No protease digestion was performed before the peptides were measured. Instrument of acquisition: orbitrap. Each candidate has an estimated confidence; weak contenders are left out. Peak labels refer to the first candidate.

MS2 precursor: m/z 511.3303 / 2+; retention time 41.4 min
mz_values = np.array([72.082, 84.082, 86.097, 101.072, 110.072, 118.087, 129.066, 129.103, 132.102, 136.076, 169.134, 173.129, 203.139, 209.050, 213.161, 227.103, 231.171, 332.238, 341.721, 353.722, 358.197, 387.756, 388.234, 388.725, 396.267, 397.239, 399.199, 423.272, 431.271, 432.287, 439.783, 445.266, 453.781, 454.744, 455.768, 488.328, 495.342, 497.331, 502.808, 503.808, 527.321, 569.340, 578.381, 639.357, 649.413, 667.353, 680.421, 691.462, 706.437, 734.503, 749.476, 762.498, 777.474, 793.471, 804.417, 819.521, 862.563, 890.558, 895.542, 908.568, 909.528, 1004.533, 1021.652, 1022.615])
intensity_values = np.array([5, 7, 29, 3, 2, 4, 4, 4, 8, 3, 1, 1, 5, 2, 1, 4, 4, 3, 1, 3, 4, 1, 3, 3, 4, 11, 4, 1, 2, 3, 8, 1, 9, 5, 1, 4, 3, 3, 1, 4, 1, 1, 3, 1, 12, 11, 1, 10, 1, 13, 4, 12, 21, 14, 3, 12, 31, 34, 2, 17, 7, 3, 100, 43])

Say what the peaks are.
132.102	y1+
203.139	y2+
527.321	y6+
908.568	y9+
495.342	b4+
691.462	b6+
762.498	b7+
819.521	b8+
890.558	b9+
734.503	a7+
862.563	a9+
1021.652	prec+
578.381	int(PRKPV)
649.413	int(PRKPVA)
72.082	imm V
84.082	imm K-NH3
86.097	imm L/I

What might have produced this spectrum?
LPRKPVAGAL
Certainty: confident
Could also be: none

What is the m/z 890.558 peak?
The annotation at m/z 890.558 is b9+, which stands for the first 9 residues (LPRKPVAGA), charge 1+.

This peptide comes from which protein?
COP9 signalosome complex subunit 8 (COPS8, Q99627), residues 163 to 172.

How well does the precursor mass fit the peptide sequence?
The calculated m/z equals 511.3295; accordingly, the error equals +1.6 ppm.